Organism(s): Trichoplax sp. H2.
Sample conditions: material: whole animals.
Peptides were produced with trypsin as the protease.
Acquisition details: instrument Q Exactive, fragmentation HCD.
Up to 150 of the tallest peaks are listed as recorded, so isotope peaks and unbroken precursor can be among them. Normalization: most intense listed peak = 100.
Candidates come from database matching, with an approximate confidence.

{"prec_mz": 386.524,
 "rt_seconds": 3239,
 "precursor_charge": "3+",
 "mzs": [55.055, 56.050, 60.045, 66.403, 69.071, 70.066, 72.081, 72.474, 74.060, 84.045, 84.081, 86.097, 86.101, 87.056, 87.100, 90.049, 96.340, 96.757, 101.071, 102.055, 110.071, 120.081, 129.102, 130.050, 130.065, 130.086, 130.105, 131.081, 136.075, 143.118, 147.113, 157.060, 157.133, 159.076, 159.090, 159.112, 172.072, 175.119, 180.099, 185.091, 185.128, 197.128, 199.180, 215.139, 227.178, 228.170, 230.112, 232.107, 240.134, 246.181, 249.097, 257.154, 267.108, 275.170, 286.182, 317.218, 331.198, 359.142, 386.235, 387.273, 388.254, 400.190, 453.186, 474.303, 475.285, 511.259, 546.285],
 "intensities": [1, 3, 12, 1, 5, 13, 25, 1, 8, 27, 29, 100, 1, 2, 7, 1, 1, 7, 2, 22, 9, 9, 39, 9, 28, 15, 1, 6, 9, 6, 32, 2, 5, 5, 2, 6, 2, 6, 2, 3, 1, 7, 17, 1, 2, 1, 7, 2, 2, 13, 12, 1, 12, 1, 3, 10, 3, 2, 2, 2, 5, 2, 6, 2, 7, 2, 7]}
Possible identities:
1. EHWTESAAVK [near certain]
Intensity explained: 50%
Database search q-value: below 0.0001
Stretches of unproven order: E1-H2, T4-E5
What each peak is: 129.10 is y1-H2O, 147.11 is y1, 84.08 is imm(K-NH3), 84.05 is imm(E-H2O), 72.08 is imm(V), 102.06 is a1, 130.09 is y1-NH3, 246.18 is y2, 249.10 is b2-H2O, 267.11 is b2, 60.05 is imm(S), 317.22 is y3, 110.07 is imm(H), 74.06 is y1++, 475.29 is y5, 230.11 is int SAA, 453.19 is b3, 159.11 is y3++, 388.25 is y4, 159.09 is imm(W), 228.17 is y2-H2O